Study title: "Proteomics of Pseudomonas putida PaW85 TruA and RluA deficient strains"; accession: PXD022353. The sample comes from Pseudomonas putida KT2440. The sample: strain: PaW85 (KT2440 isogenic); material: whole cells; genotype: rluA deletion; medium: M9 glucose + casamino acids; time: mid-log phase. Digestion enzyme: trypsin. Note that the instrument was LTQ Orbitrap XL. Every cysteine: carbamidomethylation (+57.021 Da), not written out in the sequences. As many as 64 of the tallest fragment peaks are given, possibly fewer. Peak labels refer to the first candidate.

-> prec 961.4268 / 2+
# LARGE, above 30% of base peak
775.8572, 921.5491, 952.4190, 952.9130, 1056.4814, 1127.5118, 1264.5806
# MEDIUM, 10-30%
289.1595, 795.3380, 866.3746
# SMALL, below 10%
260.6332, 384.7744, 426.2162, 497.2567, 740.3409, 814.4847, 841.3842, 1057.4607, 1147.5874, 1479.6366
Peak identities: y3 289.1595 | y4 426.2162 | y5 497.2567 | y15^2+ 740.3409 | y16^2+ 775.8572 | b8 795.3380 | y8 841.3842 | b9 866.3746 | parent-H2O^2+ 952.4190 | parent-NH3^2+ 952.9130 | y11 1056.4814 | y12 1127.5118 | y13 1264.5806
Likeliest peptide: NAADASQHASGASEQAHGGR (90%)
Formula: C74H116N30O31; Monoisotopic mass: 1920.8423 Da; Intensity explained: 82%; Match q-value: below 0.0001; Source protein: Methyl-accepting chemotaxis protein McpA (mcpA, Q88KP1); Residues: 420-439; Species: Pseudomonas putida; Neutral mass: 1920.839 Da; Residues whose order the peaks leave open: N1-D4, S6-Q7, S10-A12, S13-Q15, G18-R20